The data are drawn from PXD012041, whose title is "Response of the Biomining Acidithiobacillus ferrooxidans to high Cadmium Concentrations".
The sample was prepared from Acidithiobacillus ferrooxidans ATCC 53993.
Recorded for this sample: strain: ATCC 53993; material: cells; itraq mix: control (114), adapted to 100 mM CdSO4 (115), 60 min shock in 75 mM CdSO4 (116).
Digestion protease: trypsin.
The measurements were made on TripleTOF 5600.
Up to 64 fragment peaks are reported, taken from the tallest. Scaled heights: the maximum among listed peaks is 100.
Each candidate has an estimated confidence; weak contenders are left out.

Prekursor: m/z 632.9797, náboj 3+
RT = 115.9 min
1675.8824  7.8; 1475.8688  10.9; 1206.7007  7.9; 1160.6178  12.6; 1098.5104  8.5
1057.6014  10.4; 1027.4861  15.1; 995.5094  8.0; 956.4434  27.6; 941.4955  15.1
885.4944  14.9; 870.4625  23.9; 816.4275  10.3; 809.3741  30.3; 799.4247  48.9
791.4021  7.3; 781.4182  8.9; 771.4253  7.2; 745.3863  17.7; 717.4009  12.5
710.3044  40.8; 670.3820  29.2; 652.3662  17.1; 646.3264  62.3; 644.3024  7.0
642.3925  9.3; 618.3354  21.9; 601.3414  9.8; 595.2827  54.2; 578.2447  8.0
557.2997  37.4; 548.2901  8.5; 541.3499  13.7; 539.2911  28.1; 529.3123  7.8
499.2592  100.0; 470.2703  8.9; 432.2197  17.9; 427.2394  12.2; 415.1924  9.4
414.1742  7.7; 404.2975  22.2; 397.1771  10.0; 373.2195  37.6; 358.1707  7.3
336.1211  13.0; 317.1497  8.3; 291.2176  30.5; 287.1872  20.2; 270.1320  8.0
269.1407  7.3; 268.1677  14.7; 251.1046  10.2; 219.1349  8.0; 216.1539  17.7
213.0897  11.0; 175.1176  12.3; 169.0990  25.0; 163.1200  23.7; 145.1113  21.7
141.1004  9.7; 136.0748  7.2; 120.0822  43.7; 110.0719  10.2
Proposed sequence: (itraq4)-VEPSLEAAFVDYGAER
Est. probability: 99%
Mods: an iTRAQ 4-plex tag on the N-terminus
Monoisotopic mass: 1895.9387 Da
Matched intensity: 46%
Bonds covered: 12 of 15
Stretches of unproven order: V1-E2, G13-E15
Identified fragments:
m/z 175.1176: y1
m/z 432.2197: y4
m/z 595.2827: y5
m/z 710.3044: y6
m/z 809.3741: y7
m/z 956.4434: y8
m/z 1027.4861: y9
m/z 1098.5104: y10
m/z 373.2195: b2
m/z 470.2703: b3
m/z 557.2997: b4
m/z 670.3820: b5
m/z 799.4247: b6
m/z 870.4625: b7
m/z 941.4955: b8
m/z 358.1707: y3-NH3
m/z 415.1924: y4-NH3
m/z 578.2447: y5-NH3
m/z 539.2911: b4-H2O
m/z 652.3662: b5-H2O
m/z 781.4182: b6-H2O
m/z 642.3925: a5
m/z 120.0822: imm. F
m/z 136.0748: imm. Y